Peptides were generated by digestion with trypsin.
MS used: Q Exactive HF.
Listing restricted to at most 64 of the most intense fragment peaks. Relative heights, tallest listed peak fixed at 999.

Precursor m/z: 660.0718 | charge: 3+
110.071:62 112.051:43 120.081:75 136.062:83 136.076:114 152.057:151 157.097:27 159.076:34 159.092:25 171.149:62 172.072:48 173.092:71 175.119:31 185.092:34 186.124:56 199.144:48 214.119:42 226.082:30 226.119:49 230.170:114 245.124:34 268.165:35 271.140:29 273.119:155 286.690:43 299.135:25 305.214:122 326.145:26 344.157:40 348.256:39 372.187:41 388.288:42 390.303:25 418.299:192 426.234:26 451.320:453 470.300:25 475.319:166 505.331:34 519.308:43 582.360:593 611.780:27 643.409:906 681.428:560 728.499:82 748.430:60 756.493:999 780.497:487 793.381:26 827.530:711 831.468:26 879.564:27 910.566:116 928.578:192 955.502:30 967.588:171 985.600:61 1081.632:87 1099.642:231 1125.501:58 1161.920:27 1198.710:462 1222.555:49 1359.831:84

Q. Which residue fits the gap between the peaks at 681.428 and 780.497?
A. A difference of 99.069 is observed; it matches valine (V), residue mass 99.068.

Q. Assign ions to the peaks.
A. 159.08 internal TG, 171.15 internal VV-CO, 172.07 internal GN, 173.09 internal AT, 186.12 internal NV-CO, 199.14 internal VV, 214.12 internal NV, 226.12 internal GPA, 271.14 internal GNV, 273.12 internal TGN, 305.21 intact tag, 344.16 internal ATGN, 372.19 internal TGNV, 390.30 a1, 418.30 b1, 451.32 y1, 475.32 b2, 582.36 y2, 643.41 b4, 681.43 y3, 728.50 a5, 756.49 b5, 780.50 y4, 827.53 b6, 879.56 y5, 910.57 b7-H2O, 928.58 b7, 967.59 b8-H2O, 985.60 b8, 1081.63 b9-H2O, 1099.64 b9, 1198.71 b10

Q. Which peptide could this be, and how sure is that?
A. (tmtpro)-LGPALATGNVVVMK(tmtpro), 99%